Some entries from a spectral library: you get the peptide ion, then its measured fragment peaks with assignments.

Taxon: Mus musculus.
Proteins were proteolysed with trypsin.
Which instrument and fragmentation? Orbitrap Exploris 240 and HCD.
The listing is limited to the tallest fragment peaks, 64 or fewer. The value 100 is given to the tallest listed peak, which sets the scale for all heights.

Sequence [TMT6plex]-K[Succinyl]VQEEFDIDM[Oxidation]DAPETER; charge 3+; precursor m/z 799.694
110.070 6
120.079 47 F immonium
175.116 25 y(1)
182.042 6
199.068 4
199.105 4 PE-CO internal
201.120 10 DI-CO internal
213.084 5 ET-H2O internal
227.099 5 PE internal
228.130 8 VQ internal
229.115 4 DI internal
230.166 20 whole tag
231.094 8 ET internal
231.109 4
241.078 15 EE-H2O internal
248.177 6
258.104 8 QE internal
259.089 9 EE internal
259.103 6
263.066 10 DM[Oxidation] internal
263.099 9 FD internal
304.157 6 y(2)
314.093 3
328.144 4 PET internal
370.118 3
374.128 4
376.270 4
378.091 9 DM[Oxidation]D internal
387.144 3 QEE internal
388.176 6 y(3)-NH3
405.203 17 y(3)
407.722 4 b(4)^2
430.280 3 a(1)
457.186 4 PETE internal
458.274 100 b(1)
529.346 15 a(2)
534.243 6 y(4)
557.341 65 b(2)
574.365 4
585.384 4
614.268 12 y(5)-NH3
629.280 4
631.294 71 y(5)
657.403 9 a(3)
685.308 3 y(6)-NH3
685.396 50 b(3)
702.329 77 y(6)
786.442 9 a(4)
814.437 36 b(4)
817.354 21 y(7)
900.390 19 y(8)-CH4SO
915.483 9 a(5)
943.476 35 b(5)
964.383 5 y(8)
1015.414 34 y(9)-CH4SO
1062.552 5 a(6)
1079.413 9 y(9)
1090.542 6 b(6)
1128.498 10 y(10)-CH4SO
1187.559 3 b(7)-H2O
1188.559 3 b(7)-H2O M+1
1205.568 32 b(7)
1243.522 10 y(11)-CH4SO
1390.585 4 y(12)-CH4SO
Assignment confidence: high, 90%

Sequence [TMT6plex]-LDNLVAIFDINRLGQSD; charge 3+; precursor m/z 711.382
120.079 33 F immonium
134.043 11 y(1)
147.728 3
155.080 4
157.131 6 AI-CO internal
159.089 3
183.742 3
185.126 3 AI internal
186.084 7 GQ internal
187.353 4
203.063 3 y(2)-H2O
215.345 3
221.073 9 y(2)
228.102 19
230.167 11 whole tag
248.177 3
254.121 7
268.158 3
290.076 3
297.980 3
312.199 3
317.435 3
343.249 3 b(1)
367.203 5
376.270 9
392.737 4
408.654 4
424.224 3
434.988 3
458.274 18 b(2)
474.810 3
476.838 3
482.230 4
544.321 4 a(3)
572.315 69 b(3)
657.402 26 a(4)
675.330 5 y(6)
678.353 3
685.396 100 b(4)
735.374 8
756.468 4 a(5)
772.349 5 y(7)-NH3
784.463 41 b(5)
787.429 4
789.370 16 y(7)
827.504 5 a(6)
849.996 4
855.438 5
855.499 49 b(6)
861.983 3
885.433 5 y(8)-NH3
902.453 21 y(8)
917.487 5
933.492 4
942.532 4
968.579 6 b(7)
1000.453 4 y(9)-NH3
1017.476 24 y(9)
1164.543 19 y(10)
1231.679 5
1277.621 4 y(11)
1348.664 8 y(12)
Assignment confidence: very high, 99%

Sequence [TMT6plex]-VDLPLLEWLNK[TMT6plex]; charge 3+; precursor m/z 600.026
114.166 3
132.079 7
138.322 3
143.674 3
153.064 3
159.089 100 W immonium
159.789 3
170.058 3
228.099 5
228.109 6
230.166 28 whole tag
272.172 8
280.105 3
288.129 3 EW-CO internal
298.834 3
301.239 4 a(1)
316.123 3 EW internal
327.700 11
329.233 4 b(1)
357.576 3
376.270 28 y(1)
396.432 3
405.474 3
429.024 3
433.891 3
444.258 50 b(2)
467.722 4
473.286 11 y(2)-NH3
473.319 7
489.308 4
490.311 81 y(2)
529.347 7 a(3)
556.339 4
557.341 86 b(3)
598.338 3
603.393 61 y(3)
654.391 23 b(4)
723.559 3
739.478 13 a(5)
766.477 3
767.473 97 b(5)
789.468 20 y(4)
852.563 9 a(6)
880.559 22 b(6)
918.510 8 y(5)
981.607 7 a(7)
1009.596 44 b(7)
1078.035 3
1416.972 4
1839.115 3
Assignment confidence: very high, 99%

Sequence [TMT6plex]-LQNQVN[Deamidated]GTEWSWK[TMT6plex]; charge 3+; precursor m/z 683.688
110.070 5
122.069 4
132.079 11
136.074 6
145.059 3
159.074 3 GT internal
159.089 100 W immonium
175.116 4
183.110 4
188.157 4
213.084 4
222.159 7
226.079 12
228.093 4
228.109 5
230.166 45 whole tag
236.157 5
238.079 6
243.105 5 QN internal
246.120 5
248.177 11
256.089 15 N[Deamidated]GT-H2O internal
270.120 5
274.100 5 N[Deamidated]GT internal
284.664 5
293.177 16
301.690 9
315.254 8 a(1)
337.109 5
343.249 33 b(1)
357.205 5
360.276 7
376.270 77 y(1)
385.129 9
443.312 4 a(2)
471.306 45 b(2)
557.352 6 a(3)
562.346 70 y(2)
585.346 44 b(3)
602.373 16
631.367 7 y(3)-H2O
649.377 89 y(3)
659.361 4
685.409 29 a(4)
696.378 5 b(4)-NH3
713.402 88 b(4)
728.688 4
767.447 5
784.473 13 a(5)
795.443 5 b(5)-NH3
812.469 36 b(5)
835.452 29 y(4)
843.931 5
927.494 20 b(6)
946.476 3 y(5)-H2O
964.492 4 y(5)
984.515 9 b(7)
1065.537 5 y(6)
1085.561 8 b(8)
1186.606 5 a(9)
1197.589 3
1214.602 9 b(9)
1237.588 7 y(8)
1753.706 3
Assignment confidence: very high, 99%

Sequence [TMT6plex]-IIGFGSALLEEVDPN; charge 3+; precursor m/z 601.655
115.098 11
120.079 33 F immonium
132.185 10
171.817 11
183.109 16
192.478 11
199.177 18
213.083 46 y(2)-NH3
215.136 18 LE-CO internal
228.105 55
230.110 100 y(2)
230.167 17 whole tag
243.130 16 LE internal
276.759 10
299.136 12
340.145 13
343.248 32 b(1)
372.171 10 LEE internal
376.271 18
384.728 11
393.732 15
398.065 12
406.345 10
432.184 11
456.333 18 b(2)
473.715 12
487.287 12
513.352 53 b(3)
632.422 15 a(4)
660.419 25 b(4)
717.439 26 b(5)
786.458 44 b(6)-H2O
804.468 49 b(6)
857.495 12 b(7)-H2O
875.505 92 b(7)
876.272 12
954.110 12
988.587 22 b(8)
1022.581 14
1774.625 13
Assignment confidence: very high, 99%